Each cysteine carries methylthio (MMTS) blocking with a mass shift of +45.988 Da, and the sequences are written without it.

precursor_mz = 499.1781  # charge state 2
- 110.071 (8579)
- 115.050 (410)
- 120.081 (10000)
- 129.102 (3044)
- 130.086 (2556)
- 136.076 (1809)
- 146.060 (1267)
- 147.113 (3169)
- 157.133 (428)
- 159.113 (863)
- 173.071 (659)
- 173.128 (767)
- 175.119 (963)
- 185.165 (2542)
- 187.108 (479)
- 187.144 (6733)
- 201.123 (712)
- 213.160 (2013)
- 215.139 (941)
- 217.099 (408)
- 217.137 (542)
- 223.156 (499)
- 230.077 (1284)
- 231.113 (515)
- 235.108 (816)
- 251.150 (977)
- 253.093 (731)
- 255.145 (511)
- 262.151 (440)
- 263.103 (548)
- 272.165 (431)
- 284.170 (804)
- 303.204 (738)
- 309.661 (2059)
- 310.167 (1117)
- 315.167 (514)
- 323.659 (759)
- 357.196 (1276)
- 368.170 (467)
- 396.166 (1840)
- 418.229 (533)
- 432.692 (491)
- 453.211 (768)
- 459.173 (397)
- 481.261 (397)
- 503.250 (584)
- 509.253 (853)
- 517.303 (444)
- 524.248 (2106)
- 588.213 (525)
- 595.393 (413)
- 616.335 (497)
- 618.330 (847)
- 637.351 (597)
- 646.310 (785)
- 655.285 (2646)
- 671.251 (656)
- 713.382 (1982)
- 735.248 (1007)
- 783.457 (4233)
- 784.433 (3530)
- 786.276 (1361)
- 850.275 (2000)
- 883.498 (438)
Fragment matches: 147.113 (y1); 459.173 (y3); 588.213 (y4); 735.248 (y5); 850.275 (y6); 263.103 (b2); 129.102 (y1-H2O); 130.086 (y1-NH3); 671.251 (y5-CH4SO); 786.276 (y6-CH4SO); 235.108 (a2); 120.081 (immonium F); 136.076 (immonium Y)
Interpretation: FDM(ox)ECYK
ID confidence: 99%
Not ruled out: none
Modifications: oxidation on M3; Chemical formula: C42H60N8O14S3; Calculated monoisotopic mass: 996.3391 Da; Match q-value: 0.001; Neutral mass: 996.342 Da; Order not fixed by the main ion series: C5-Y6

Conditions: The material is from Rattus norvegicus. The study asks how a spontaneous nonsense mutation in the Tuft1 gene, found in the BXH6 recombinant inbred rat strain, affects glucose and lipid metabolism. Liver proteomes of four wild-type and four Tuft1 mutant BXH6 rats were compared by label-free DDA proteomics. Digestion: trypsin. Acquisition: HCD on Orbitrap Exploris 480.